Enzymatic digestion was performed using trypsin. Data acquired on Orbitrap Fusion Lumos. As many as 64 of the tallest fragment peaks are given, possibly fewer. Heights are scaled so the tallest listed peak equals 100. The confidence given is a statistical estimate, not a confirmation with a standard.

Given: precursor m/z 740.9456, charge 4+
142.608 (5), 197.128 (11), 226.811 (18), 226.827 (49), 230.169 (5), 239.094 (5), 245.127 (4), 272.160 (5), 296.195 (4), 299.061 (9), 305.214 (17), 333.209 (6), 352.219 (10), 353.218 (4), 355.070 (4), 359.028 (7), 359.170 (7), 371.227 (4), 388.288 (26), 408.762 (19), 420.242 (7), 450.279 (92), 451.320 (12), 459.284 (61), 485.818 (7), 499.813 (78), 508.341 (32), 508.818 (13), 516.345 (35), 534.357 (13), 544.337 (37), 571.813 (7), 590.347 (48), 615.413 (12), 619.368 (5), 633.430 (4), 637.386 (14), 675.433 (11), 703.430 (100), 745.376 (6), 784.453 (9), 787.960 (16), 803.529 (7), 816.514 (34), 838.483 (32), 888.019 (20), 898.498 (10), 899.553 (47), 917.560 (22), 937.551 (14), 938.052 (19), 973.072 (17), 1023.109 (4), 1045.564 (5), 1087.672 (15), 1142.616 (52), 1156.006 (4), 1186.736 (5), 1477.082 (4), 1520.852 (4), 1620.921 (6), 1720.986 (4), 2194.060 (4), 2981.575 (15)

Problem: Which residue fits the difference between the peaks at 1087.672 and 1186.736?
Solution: Observed 99.064, residue mass 99.068, matched to valine (V).

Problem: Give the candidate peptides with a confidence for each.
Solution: (tmtpro)-DLGILTVAVVTK(tmtpro)PFNFEGK(tmtpro), 99%

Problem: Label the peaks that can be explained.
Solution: {"int PF": 245.127, "int TVA": 272.160, "intact tag": 305.214, "int PFN": 359.170, "int TVAV": 371.227, "b1": 420.242, "y1": 451.320, "y2": 508.341, "int TK(tmtpro)-H2O": 516.345, "int TK(tmtpro)": 534.357, "y7^2": 571.813, "b3": 590.347, "int VTK(tmtpro)-H2O": 615.413, "y3-H2O": 619.368, "int VTK(tmtpro)": 633.430, "y3": 637.386, "a4": 675.433, "b4": 703.430, "y4": 784.453, "y8^2": 787.960, "b5": 816.514, "y9^2": 838.483, "y10^2": 888.019, "y5": 898.498, "b6-H2O": 899.553, "b6": 917.560, "y11^2": 937.551, "y11^2 isotope": 938.052, "y12^2": 973.072, "y6": 1045.564, "b8": 1087.672, "y7": 1142.616, "b9": 1186.736}

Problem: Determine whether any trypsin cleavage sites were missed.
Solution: No, none.

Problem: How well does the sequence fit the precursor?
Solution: Error -1.2 ppm vs. calculated m/z 740.9465.

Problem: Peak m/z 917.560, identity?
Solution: m/z 917.560 is identified as b6, representing the first 6 residues (DLGILT), charge 1+.